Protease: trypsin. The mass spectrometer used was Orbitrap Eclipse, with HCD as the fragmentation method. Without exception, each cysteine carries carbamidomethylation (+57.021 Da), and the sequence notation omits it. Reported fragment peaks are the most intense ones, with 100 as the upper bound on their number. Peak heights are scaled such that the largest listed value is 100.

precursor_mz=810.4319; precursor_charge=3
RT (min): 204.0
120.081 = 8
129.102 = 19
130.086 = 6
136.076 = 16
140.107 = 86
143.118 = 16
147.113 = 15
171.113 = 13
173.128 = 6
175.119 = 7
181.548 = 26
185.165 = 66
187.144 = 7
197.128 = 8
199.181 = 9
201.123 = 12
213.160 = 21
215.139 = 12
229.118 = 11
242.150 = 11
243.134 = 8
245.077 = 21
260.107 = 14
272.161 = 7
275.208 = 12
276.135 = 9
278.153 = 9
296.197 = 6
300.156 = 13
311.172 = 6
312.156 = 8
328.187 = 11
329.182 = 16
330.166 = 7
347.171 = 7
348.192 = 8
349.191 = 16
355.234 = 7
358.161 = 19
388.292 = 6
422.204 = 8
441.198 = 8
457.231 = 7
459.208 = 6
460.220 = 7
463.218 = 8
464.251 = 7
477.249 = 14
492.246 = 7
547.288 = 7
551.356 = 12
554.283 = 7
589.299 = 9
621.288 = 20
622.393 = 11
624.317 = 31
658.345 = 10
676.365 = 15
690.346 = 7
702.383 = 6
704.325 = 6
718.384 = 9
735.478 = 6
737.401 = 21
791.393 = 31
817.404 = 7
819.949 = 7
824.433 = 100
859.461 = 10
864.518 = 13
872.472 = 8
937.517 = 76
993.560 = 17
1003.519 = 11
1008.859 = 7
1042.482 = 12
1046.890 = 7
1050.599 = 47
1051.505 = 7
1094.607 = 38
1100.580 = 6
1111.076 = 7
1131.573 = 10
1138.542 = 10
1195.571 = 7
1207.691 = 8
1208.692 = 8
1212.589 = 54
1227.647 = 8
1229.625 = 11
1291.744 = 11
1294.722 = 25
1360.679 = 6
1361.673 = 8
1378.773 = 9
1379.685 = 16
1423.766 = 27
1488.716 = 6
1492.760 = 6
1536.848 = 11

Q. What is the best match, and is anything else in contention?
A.
* AVTGYK(+56.03)DPYSGK(+56.03)LISLFQAMK - 0.90

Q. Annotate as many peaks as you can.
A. 120.081 immonium F | 129.102 y1-H2O | 130.086 y1-NH3 | 136.076 immonium Y | 143.118 a2 | 147.113 y1 | 171.113 b2 | 272.161 b3 | 278.153 y2 | 311.172 b4-H2O | 329.182 b4 | 347.171 internal FQA | 348.192 internal SLF | 349.191 y3 | 355.234 internal GK(+56.03)L | 460.220 y4-NH3 | 463.218 internal YK(+56.03)D | 464.251 a5 | 477.249 y4 | 492.246 b5 | 589.299 internal PYSGK(+56.03) | 624.317 y5 | 676.365 b6 | 690.346 b12^2 | 702.383 internal PYSGK(+56.03)L | 737.401 y6 | 791.393 b7 | 819.949 y14^2 | 824.433 y7 | 937.517 y8 | 1050.599 y9 | 1051.505 b9 | 1138.542 b10 | 1195.571 b11 | 1291.744 y11 | 1361.673 b12-H2O | 1378.773 y12 | 1379.685 b12 | 1492.760 b13

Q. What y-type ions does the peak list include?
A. y1, y2, y3, y4, y5, y6, y7, y8, y9, y11, y12 and y14.

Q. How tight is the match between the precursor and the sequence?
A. Error in ppm: +1.1 (calculated m/z 810.4310).

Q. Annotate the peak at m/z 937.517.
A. The peak at m/z 937.517 belongs to y8, i.e. the last 8 residues (ISLFQAMK), charge 1+.

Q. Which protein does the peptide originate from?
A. Plectin (PLEC, Q15149, Homo sapiens), residues 4147 to 4167.